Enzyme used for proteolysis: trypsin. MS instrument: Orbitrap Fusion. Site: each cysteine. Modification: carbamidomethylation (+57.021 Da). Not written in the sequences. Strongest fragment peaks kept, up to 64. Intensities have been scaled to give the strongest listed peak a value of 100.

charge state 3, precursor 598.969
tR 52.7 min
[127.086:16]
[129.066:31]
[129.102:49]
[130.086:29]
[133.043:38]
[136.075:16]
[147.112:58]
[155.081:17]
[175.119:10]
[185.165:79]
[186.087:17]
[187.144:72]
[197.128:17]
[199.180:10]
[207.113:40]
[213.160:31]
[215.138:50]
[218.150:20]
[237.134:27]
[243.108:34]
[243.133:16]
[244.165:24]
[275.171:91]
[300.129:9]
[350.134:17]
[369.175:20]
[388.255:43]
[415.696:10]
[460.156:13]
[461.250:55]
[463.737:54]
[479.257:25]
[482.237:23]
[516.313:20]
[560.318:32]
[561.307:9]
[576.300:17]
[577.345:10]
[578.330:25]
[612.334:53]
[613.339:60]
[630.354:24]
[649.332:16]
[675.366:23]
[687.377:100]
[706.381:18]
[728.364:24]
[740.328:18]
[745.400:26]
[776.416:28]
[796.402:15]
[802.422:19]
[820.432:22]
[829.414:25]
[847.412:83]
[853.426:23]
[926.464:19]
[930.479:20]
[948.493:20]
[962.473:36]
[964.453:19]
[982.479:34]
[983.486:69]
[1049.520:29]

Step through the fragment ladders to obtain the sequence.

For precursor m/z 598.969 and charge 3+: neutral mass 1793.885 Da.

Take water plus a proton (19.018) as the start and read the y series from the C-terminus:
y1 147.112: +128.094 = K
y2 218.150: +71.038 = A
y3 275.171: +57.021 = G
y4 388.255: +113.084 = L/I
y5 516.313: +128.058 = Q
y6 630.354: +114.041 = N
y7 687.377: +57.023 = G
y8 847.412: +160.035 = C(+57.02)
How far from the last y ion to MH+? 947.48 = a stretch that the mass alone does not identify

For the b series, read from the N-terminus and start from a proton (1.007):
b2 243.133: +242.126 = perhaps E + L/I, or K + N (order unknown)
b4 479.257: +236.124 = perhaps H + V (order unknown)
b5 578.330: +99.073 = V
b6 706.381: +128.051 = Q
b? 820.432: +114.051 = a mass that would fit N, or G + G
b? 948.493: +128.061 = Q

Combined: [242.126][236.124]VQ[114.051]QCGNQLGAK. These steps give only the mass of each gap. L is written for L/I.

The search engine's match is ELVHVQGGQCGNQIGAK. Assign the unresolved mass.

Gap 242.126 -> EL (242.127)
Gap 236.124 -> VH (236.127)
Gap 114.051 -> GG (114.043)
Its calculated mass is 1793.884 Da, and the precursor gives 1793.885.

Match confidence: 0.99
Fragment annotation: 129.066 internal GA; 129.102 y1-H2O; 130.086 y1-NH3; 133.043 imm C(cam); 147.112 y1; 185.165 internal LV-CO; 186.087 internal QG; 213.160 internal LV; 215.138 a2; 218.150 y2; 237.134 internal VH; 243.108 internal NQ; 243.133 b2; 275.171 y3; 300.129 internal GNQ; 388.255 y4; 415.696 y8-NH3++; 460.156 internal QCGN; 461.250 b4-H2O; 479.257 b4; 516.313 y5; 560.318 b5-H2O; 578.330 b5; 630.354 y6; 687.377 y7; 706.381 b6; 745.400 b7-H2O; 802.422 b8-H2O; 820.432 b8; 847.412 y8; 930.479 b9-H2O; 948.493 b9